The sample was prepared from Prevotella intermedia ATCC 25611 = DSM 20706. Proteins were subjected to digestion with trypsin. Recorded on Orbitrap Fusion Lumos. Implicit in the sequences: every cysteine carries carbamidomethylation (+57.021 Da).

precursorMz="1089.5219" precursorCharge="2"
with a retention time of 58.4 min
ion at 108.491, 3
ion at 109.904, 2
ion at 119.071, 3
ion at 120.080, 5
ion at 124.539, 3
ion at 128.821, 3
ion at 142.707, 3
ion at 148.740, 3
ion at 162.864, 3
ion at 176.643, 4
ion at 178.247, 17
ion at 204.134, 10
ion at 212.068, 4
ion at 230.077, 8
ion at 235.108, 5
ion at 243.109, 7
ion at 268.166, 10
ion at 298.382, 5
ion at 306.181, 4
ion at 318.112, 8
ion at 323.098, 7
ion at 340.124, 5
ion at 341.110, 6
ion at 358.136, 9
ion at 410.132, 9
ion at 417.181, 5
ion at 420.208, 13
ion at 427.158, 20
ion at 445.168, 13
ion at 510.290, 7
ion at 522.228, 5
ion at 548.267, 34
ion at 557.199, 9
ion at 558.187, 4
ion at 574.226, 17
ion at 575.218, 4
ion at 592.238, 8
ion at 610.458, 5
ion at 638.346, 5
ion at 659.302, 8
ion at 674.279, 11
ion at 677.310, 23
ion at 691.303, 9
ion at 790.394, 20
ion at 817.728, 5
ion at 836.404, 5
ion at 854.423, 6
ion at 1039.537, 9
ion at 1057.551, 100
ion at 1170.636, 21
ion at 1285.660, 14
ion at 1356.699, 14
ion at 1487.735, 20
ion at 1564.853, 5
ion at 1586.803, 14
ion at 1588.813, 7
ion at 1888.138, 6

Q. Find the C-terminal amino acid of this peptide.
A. That is lysine (K).

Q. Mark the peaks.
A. immonium F 120.080; y2 204.134; b2-H2O 212.068; b2 230.077; internal-SF 235.108; internal-NQ 243.109; internal-IPG 268.166; internal-MAD 318.112; b3-H2O 340.124; b3-NH3 341.110; b3 358.136; internal-VMAD 417.181; y4 420.208; b4-H2O 427.158; b4 445.168; internal-PGIIE 510.290; y6 548.267; b5-H2O 574.226; b5 592.238; y7-H2O 659.302; b6-NH3 674.279; y7 677.310; b6 691.303; y8 790.394; y11-H2O 1039.537; y11 1057.551; y12 1170.636; y13 1285.660; y14 1356.699; y15 1487.735; y16 1586.803

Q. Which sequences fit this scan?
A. DNQSFVMADIPGIIEGASEGK (very strong, 99%)

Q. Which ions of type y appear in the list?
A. y2, y4, y6, y7, y8, y11, y12, y13, y14, y15 and y16.

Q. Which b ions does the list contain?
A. b2, b3, b4, b5 and b6.